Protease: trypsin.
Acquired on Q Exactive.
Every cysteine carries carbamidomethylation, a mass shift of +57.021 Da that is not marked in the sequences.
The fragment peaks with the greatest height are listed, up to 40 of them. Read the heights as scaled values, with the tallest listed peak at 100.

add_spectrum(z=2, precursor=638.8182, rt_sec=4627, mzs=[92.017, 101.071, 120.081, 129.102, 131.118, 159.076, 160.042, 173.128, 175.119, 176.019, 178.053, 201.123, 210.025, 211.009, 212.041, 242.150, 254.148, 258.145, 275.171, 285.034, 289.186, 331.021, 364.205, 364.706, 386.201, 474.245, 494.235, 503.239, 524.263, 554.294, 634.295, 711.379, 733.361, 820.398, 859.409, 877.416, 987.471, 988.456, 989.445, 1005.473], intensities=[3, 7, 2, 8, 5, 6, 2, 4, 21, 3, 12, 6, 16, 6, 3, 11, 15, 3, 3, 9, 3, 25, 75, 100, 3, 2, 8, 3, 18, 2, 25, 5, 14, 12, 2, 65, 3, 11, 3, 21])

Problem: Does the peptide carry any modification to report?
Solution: No modification to report.

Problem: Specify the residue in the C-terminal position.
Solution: That is arginine (R).

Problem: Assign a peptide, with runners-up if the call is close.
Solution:
1. ASLQGSVGTWDR (99%)

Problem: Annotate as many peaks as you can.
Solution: y8 877.416 | y5 634.295 | y1 175.119 | y9 1005.473 | b3-H2O 254.148 | y6 733.361 | y7 820.398 | y9-NH3 988.456 | y9-H2O++ 494.235 | immonium Q 101.071 | b2 159.076 | int VGT 258.145 | y9++ 503.239 | int SLQG 386.201 | y8-H2O 859.409

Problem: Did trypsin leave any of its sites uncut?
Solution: No site was missed.

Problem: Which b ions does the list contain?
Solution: b2.

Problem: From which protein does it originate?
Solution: Second ferric pyoverdine receptor FpvB (fpvB, Q9HWL3), residues 265 to 276.

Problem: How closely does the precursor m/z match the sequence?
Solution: By calculation the m/z is 638.8177, which means an error of +0.8 ppm.